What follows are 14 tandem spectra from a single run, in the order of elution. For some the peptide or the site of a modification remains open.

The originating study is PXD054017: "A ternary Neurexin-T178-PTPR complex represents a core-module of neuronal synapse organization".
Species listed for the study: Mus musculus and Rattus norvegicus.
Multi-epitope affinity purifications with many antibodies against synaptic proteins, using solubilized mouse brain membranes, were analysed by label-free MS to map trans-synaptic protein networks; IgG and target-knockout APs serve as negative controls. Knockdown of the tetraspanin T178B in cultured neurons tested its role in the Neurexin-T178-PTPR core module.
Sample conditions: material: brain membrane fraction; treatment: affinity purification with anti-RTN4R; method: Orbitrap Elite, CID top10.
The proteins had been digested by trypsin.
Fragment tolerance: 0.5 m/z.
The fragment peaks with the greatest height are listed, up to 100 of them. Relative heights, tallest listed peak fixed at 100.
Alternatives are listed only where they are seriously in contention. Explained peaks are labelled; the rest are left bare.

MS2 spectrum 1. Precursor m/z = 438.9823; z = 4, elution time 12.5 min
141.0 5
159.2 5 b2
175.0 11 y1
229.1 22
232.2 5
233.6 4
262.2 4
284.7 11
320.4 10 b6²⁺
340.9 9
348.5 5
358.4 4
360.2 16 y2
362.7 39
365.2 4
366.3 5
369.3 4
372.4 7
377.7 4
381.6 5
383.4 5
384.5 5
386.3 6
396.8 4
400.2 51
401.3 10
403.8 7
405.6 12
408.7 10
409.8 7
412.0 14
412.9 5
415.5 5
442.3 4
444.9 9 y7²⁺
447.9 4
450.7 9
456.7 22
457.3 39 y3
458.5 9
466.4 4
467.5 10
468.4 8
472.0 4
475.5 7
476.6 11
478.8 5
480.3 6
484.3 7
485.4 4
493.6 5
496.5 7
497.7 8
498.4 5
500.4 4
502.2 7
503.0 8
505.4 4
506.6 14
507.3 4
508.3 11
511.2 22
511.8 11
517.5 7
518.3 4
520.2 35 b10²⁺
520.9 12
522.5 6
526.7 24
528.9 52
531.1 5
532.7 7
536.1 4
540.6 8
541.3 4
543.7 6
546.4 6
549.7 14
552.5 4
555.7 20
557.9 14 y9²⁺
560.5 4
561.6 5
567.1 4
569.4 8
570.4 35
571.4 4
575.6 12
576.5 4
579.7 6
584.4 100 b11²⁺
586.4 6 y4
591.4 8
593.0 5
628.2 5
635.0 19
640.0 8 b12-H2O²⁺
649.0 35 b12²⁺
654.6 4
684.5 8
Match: ASARPRPESSQEPK[Carbamidomethyl]R
Match confidence: moderate

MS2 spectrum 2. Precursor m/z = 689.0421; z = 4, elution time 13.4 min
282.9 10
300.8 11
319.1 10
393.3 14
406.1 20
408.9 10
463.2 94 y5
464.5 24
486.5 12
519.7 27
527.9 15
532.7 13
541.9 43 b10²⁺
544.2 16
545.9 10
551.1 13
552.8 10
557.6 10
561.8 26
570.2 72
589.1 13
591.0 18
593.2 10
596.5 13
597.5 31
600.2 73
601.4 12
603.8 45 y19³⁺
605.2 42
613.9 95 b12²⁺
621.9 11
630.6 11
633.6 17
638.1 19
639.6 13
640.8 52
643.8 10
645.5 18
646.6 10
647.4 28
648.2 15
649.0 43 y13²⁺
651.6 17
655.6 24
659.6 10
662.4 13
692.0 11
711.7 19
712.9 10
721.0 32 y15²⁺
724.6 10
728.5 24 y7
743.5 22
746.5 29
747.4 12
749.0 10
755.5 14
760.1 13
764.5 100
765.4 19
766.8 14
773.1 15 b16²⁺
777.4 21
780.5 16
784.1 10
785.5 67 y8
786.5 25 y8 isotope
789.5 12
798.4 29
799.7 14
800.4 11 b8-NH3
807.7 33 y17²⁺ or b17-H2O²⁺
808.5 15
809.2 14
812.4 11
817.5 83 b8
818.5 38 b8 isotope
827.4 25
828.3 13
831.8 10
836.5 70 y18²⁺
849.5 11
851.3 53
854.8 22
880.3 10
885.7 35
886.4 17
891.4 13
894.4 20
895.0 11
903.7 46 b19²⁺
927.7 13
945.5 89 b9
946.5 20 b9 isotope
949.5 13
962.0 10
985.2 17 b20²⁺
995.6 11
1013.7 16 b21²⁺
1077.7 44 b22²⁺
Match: [Formyl]-SGQSSRGEQHGSSSGSSSSYGQHGSGSR
Match confidence: moderate

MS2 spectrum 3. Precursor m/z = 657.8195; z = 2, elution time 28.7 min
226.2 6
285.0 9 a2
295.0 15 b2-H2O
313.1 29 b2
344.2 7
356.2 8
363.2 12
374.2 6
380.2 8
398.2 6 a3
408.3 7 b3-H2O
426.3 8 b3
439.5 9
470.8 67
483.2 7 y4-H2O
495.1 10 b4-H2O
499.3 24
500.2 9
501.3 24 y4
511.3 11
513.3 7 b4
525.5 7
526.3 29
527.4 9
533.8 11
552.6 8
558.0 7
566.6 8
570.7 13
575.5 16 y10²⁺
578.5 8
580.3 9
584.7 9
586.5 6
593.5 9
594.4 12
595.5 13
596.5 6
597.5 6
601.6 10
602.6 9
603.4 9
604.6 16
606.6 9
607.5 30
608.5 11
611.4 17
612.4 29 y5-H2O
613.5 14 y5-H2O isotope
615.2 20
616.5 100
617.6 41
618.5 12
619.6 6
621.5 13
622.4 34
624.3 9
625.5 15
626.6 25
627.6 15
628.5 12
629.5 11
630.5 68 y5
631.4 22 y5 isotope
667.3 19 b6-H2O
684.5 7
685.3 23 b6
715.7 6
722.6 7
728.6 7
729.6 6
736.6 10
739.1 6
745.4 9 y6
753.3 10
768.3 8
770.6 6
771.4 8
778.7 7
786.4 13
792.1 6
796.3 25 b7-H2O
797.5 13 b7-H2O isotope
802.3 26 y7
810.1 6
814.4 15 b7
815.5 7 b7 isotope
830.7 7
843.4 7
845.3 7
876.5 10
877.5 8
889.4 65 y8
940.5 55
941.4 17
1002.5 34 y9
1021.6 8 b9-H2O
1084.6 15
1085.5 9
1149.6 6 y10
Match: [Formyl]-HFISGDEPKEK
Match confidence: moderate

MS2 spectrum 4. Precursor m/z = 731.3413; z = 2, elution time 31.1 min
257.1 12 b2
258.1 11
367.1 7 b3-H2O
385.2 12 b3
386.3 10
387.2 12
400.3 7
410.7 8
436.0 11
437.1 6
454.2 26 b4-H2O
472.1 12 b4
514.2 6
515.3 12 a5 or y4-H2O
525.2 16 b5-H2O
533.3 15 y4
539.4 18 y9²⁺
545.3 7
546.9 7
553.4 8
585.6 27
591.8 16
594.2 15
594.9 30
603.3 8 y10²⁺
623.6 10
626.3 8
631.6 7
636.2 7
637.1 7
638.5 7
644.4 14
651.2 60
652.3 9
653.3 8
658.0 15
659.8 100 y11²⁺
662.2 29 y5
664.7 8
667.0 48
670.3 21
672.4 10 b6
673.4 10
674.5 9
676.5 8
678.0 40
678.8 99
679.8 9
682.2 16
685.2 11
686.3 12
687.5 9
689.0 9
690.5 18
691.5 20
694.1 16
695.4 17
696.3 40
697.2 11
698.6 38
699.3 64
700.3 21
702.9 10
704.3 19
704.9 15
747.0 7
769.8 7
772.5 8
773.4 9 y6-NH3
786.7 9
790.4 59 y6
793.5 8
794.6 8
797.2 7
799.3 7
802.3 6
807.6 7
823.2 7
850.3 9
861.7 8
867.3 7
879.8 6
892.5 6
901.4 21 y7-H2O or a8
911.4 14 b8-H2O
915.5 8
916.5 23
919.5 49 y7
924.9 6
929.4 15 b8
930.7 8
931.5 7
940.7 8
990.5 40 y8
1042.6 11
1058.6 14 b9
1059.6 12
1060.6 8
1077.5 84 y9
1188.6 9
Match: [Formyl]-DLQSAEKEEQEK
Match confidence: high
Mass error: +3.4 ppm
Residues the ladder does not order: Q10-K12

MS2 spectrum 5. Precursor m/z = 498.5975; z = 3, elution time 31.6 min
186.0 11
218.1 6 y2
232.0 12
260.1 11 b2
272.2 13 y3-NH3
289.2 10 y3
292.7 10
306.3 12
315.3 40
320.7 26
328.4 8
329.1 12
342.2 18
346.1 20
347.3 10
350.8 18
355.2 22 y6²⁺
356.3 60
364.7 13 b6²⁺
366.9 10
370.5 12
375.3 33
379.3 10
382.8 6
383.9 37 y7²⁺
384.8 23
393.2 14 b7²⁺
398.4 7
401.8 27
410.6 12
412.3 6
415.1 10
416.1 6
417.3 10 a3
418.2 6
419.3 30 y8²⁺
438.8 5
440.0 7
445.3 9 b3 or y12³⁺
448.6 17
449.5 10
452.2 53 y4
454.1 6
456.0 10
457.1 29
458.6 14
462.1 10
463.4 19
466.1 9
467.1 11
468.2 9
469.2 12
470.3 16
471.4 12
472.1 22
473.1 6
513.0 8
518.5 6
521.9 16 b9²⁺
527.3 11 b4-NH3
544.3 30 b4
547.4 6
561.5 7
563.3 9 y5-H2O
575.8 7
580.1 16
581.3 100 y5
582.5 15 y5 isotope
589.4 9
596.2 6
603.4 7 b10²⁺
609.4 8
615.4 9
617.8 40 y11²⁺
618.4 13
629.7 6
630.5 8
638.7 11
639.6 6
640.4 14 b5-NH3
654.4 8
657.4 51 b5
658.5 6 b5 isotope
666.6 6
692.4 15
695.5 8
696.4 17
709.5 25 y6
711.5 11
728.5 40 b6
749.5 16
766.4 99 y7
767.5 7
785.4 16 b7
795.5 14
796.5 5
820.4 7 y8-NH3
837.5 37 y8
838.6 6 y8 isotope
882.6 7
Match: C[Carbamidomethyl]VK[Carbamidomethyl]VLAGQEYAAK
Match confidence: moderate

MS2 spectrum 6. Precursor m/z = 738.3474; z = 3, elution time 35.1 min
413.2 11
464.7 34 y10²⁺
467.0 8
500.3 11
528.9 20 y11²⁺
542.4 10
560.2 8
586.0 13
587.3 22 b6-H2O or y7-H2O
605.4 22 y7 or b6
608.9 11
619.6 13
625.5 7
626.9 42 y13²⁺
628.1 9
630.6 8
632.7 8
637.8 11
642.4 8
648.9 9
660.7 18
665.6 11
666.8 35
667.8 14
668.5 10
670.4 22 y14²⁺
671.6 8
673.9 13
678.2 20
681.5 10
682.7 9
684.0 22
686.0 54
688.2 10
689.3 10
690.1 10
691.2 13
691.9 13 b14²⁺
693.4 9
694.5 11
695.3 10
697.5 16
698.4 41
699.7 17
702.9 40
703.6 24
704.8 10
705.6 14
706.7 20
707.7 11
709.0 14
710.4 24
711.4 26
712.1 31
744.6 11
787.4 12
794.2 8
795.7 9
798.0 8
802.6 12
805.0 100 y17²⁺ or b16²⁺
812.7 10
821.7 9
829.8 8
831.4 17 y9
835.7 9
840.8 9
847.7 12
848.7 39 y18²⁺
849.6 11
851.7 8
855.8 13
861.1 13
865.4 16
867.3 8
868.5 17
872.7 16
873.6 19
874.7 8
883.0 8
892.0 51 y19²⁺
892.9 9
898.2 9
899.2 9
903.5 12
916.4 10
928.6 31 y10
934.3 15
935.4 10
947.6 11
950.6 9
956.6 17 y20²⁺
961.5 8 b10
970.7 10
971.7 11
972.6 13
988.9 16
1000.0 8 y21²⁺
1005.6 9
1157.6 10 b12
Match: [Formyl]-SVSESSPGDSPVKPPEGSSGAAR
Match confidence: low
Also possible: S[Formyl]VSESSPGDSPVKPPEGSSGAAR - very low

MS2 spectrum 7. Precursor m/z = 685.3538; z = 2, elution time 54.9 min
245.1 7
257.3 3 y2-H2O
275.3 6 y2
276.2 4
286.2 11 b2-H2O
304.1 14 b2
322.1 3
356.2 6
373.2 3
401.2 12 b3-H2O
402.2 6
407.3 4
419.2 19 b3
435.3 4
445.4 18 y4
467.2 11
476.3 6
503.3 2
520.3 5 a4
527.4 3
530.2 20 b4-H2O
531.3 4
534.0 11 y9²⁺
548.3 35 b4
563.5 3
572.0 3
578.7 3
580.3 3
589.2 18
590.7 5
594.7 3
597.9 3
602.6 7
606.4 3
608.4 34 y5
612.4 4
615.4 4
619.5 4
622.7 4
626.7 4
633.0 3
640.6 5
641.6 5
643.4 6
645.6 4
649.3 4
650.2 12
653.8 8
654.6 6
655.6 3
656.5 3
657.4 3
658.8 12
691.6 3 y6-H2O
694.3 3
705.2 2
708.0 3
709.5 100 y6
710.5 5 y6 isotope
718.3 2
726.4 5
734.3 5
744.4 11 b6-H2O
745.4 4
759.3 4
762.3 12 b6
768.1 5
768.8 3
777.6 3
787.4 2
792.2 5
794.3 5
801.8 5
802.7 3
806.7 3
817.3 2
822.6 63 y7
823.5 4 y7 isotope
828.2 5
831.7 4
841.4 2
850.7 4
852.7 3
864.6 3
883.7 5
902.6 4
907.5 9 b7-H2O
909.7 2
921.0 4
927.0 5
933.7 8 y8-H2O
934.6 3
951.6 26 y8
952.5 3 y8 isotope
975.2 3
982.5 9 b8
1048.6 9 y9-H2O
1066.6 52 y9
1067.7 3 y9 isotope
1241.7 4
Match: [Formyl]-FQDEITYGLKK
Match confidence: high
Mass error: +0.4 ppm
Residues the ladder does not order: F1-Q2

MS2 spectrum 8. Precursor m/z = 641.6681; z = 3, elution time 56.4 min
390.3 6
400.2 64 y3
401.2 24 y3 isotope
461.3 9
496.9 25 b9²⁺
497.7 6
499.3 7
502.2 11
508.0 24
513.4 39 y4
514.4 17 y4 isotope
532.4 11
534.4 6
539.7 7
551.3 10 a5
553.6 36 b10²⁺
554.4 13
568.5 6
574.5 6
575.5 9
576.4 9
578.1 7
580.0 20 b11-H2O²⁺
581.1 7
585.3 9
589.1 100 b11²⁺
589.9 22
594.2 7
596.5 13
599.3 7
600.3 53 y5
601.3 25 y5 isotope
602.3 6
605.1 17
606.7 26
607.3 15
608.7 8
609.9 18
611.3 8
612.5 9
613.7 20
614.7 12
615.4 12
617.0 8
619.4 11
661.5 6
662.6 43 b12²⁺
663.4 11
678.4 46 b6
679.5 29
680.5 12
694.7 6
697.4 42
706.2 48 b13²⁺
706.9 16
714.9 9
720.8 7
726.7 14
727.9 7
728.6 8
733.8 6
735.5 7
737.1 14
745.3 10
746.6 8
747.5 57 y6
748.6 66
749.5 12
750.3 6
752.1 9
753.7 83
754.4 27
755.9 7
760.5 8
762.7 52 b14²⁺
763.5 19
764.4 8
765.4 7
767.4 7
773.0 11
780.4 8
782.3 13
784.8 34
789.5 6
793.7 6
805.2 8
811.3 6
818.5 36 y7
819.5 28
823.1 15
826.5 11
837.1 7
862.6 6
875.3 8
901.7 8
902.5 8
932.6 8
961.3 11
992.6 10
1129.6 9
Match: TH[Carbamidomethyl]PSVVPGC[Carbamidomethyl]IAFSLPQR
Match confidence: low
Also possible: [Carbamidomethyl]-THPSVVPGC[Carbamidomethyl]IAFSLPQR - very low

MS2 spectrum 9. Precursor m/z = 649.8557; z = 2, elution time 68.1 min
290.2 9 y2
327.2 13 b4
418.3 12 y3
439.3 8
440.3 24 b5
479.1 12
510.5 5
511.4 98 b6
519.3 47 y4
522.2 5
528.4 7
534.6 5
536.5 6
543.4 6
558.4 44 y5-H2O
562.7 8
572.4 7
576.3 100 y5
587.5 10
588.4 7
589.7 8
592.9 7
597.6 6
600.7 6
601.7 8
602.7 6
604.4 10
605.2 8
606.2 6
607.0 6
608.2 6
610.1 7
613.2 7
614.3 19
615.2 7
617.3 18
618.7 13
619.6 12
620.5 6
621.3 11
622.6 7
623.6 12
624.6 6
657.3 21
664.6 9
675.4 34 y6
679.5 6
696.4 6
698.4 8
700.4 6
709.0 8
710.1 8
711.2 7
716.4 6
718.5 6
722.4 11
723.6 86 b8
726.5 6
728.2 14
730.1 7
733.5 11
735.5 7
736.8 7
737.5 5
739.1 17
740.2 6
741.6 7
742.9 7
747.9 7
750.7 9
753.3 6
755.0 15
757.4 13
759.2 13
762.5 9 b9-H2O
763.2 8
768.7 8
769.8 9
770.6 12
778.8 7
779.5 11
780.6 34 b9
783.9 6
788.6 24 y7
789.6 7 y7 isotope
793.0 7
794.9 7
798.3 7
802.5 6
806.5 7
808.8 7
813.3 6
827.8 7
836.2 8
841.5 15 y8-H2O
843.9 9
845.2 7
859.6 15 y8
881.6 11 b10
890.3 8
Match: [Formyl]-GGLALALVGTQDR
Match confidence: high
Mass error: -1.7 ppm
Residues the ladder does not order: G1-A4, D12-R13

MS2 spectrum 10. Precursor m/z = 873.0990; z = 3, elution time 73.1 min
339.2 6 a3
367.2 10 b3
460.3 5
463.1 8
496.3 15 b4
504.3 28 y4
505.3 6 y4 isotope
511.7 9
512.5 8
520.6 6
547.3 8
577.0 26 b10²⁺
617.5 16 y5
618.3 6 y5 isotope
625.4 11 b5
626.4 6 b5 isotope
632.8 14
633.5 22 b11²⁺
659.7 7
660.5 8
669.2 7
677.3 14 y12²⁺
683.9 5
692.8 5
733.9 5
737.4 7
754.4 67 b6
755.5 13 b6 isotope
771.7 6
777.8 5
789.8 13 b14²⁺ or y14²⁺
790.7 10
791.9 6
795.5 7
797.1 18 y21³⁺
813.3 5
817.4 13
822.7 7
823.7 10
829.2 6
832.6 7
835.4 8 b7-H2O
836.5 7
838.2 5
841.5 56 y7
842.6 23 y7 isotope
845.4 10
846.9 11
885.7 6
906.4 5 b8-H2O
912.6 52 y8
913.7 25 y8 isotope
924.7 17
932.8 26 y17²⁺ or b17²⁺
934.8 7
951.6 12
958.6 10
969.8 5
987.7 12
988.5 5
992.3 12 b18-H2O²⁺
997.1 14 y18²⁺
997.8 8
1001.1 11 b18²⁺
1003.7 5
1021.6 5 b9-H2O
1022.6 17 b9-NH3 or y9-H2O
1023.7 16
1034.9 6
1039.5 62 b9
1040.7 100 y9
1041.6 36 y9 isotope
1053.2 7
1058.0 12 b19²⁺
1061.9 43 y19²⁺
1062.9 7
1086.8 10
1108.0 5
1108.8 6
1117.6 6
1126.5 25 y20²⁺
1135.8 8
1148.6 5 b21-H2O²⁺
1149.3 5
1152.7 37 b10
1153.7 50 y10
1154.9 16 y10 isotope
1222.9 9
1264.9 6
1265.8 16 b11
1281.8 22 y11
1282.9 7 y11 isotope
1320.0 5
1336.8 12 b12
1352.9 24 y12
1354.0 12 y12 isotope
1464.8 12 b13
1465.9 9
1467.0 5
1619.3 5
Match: [Formyl]-SNHEEEVADLLAQIQASHITVER
Match confidence: low
Also possible: S[Formyl]NHEEEVADLLAQIQASHITVER - very low

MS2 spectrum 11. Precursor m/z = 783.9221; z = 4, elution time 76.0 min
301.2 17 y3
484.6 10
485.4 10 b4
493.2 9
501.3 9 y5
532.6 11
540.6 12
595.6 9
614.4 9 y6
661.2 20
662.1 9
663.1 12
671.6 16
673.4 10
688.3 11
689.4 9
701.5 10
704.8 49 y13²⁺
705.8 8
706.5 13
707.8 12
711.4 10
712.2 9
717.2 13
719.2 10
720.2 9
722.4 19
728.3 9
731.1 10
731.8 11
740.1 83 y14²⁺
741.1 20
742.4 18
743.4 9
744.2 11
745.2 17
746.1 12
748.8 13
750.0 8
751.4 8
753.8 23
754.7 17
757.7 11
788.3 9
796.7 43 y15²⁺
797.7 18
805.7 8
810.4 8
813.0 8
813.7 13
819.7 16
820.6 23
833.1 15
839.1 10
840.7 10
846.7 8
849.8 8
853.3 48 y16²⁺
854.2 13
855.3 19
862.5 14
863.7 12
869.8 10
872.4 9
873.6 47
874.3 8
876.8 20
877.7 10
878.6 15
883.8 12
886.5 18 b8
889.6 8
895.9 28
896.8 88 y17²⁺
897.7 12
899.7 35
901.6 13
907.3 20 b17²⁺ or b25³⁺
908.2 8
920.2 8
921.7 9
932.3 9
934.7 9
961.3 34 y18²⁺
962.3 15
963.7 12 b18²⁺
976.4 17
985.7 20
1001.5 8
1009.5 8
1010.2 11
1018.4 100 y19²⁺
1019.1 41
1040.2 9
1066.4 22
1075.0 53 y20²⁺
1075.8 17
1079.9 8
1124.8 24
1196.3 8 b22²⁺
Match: KNNQTN[Deamidated]GQVLNESLIASLQHSLQLSLPGK
Match confidence: moderate
Also possible: KNN[Deamidated]QTNGQVLNESLIASLQHSLQLSLPGK - very low; KN[Deamidated]NQTNGQVLNESLIASLQHSLQLSLPGK - very low

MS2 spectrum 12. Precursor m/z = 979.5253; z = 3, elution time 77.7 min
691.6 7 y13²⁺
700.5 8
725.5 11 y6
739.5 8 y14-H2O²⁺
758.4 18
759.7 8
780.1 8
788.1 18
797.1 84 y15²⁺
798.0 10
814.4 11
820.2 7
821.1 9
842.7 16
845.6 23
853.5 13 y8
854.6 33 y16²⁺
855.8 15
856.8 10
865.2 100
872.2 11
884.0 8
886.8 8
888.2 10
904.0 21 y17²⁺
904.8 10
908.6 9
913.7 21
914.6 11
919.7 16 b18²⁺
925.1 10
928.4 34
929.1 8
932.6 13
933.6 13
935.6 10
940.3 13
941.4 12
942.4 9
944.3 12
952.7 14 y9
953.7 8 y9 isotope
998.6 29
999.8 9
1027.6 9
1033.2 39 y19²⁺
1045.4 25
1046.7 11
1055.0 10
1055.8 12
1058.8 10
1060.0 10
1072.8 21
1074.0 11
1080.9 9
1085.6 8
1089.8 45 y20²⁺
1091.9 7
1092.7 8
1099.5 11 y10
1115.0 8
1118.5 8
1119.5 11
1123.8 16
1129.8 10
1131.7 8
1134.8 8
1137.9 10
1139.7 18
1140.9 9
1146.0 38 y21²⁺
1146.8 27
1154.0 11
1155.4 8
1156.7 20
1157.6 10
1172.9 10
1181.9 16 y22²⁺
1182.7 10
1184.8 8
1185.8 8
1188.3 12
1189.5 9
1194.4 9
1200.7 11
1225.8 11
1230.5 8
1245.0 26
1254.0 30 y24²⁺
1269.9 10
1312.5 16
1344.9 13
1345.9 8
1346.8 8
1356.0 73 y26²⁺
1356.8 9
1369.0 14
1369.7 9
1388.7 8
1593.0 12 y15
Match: IIGFGSALLEEVDPNPANFVGAGIIH[Carbamidomethyl]TK
Match confidence: low
Also possible: IIGFGSALLEEVDPNPANFVGAGIIHTK[Carbamidomethyl] - very low

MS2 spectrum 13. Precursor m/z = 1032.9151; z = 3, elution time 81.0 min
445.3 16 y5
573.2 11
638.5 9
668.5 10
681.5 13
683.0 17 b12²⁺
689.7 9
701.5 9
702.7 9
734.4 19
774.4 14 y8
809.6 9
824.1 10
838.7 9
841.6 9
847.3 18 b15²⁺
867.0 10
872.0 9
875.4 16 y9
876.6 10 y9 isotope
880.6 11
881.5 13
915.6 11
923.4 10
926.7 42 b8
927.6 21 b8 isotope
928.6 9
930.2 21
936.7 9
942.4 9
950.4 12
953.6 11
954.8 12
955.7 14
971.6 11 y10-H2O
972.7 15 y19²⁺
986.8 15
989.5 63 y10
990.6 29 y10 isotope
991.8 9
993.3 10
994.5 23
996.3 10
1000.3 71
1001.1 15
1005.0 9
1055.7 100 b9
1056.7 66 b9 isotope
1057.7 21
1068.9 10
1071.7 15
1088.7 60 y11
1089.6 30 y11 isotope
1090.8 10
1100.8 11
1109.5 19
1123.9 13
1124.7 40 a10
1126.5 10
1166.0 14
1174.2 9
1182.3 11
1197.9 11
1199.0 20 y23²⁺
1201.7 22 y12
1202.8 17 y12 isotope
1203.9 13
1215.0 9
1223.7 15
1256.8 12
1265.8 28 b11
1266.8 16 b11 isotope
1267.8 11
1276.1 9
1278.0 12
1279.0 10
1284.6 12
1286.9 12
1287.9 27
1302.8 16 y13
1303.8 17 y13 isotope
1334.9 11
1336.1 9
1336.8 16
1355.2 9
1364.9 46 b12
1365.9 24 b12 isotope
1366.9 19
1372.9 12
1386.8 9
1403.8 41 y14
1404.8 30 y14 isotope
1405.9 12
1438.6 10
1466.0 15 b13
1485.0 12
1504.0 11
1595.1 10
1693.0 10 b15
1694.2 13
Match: TLTVERLLEPLVTQVTTLVNTSNKGPSGK picked at isotope +1
Match confidence: high
Residues the ladder does not order: T1-R6, Q14-V15, S22-K24, G25-K29

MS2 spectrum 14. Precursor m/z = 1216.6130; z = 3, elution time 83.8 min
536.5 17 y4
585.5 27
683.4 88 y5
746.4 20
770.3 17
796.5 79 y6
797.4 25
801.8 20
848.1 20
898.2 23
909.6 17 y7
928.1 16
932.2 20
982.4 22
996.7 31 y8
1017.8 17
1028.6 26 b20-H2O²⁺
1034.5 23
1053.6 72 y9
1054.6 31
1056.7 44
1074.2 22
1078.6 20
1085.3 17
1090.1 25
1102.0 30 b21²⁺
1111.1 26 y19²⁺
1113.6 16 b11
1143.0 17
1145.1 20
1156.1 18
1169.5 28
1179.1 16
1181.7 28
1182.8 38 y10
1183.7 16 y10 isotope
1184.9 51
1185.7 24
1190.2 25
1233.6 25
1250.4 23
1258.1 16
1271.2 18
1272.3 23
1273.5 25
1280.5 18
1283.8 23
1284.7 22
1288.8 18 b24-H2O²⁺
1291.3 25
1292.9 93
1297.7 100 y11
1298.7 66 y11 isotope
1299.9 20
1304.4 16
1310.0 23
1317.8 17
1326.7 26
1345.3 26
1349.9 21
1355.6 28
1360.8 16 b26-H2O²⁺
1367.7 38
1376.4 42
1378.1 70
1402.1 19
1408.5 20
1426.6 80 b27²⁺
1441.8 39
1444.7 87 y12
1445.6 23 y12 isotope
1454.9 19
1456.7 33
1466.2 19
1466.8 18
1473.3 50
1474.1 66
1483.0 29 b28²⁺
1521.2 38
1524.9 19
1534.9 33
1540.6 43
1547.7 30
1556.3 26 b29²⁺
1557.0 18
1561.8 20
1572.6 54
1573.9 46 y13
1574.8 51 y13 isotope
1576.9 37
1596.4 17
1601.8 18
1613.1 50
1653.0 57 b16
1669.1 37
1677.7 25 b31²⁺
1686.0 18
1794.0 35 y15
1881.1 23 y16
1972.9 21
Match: KPPTFGDASVIALELLNSGYEFDEGSIIFNQFK picked at isotope +1
Match confidence: moderate
Also possible: KPPTFGDASVIALELLN[Deamidated]SGYEFDEGSIIFNQFK - very low